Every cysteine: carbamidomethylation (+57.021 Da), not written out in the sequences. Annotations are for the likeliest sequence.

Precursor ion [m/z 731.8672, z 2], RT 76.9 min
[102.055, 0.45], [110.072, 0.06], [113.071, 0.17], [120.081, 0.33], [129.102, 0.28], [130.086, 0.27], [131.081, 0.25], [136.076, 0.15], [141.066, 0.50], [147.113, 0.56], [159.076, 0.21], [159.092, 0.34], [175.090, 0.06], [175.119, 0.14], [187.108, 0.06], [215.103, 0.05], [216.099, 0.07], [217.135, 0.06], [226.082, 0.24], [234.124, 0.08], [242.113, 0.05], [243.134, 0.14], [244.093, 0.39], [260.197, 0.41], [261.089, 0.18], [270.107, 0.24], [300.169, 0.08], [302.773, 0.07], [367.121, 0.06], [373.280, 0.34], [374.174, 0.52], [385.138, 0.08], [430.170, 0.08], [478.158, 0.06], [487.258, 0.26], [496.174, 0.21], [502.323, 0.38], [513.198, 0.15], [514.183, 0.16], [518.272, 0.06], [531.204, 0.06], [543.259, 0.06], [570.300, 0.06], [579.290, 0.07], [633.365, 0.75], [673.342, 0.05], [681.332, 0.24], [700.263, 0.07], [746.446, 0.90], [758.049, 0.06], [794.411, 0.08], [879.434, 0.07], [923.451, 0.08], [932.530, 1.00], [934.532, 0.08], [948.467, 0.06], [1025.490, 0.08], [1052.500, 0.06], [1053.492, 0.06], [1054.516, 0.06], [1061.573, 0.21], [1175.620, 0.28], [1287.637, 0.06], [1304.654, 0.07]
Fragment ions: y1 (147.113) | y2 (260.197) | y3 (373.280) | y4 (502.323) | y5 (633.365) | y6 (746.446) | y7 (932.530) | y8 (1061.573) | y9 (1175.620) | y10 (1304.654) | b2 (159.076) | b5 (531.204) | y1-H2O (129.102) | y1-NH3 (130.086) | y10-NH3 (1287.637) | b2-H2O (141.066) | b3-H2O (270.107) | b4-NH3 (385.138) | b5-H2O (513.198) | b5-NH3 (514.183) | b6-NH3 (700.263) | a2 (131.081) | int. EN-CO (216.099) | int. EN-H2O (226.082) | int. EL (243.134) | int. EN (244.093) | int. ME (261.089) | int. WL (300.169) | int. LME (374.174) | int. NEW (430.170) | int. LMEL (487.258) | int. NEWL (543.259) | immonium E (102.055) | immonium W (159.092)
Proposed sequence: GTENEWLMELLK
Confidence in the match: 99%
PTMs: none | Calculated mass: 1461.7174 Da | Explained intensity: 78% | Backbone bonds with an ion: 10 of 11 | Protein: 26S proteasome non-ATPase regulatory subunit 13 (Rpn9, Q7KMP8) | Protein's organism: Drosophila melanogaster
Probably co-isolated: DVVHQMSVQLEELYNGATR (3+, m/z 730.36): y1 (175.119) | b2 (215.103) | b5 (579.290) | y6 (681.332) | y7 (794.411) | y9 (1052.500)

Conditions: The sample analysed here came from Drosophila melanogaster. Experimental condition: material: flight muscle. Protein cleavage by trypsin. How were the spectra acquired? On Q Exactive HF, using HCD.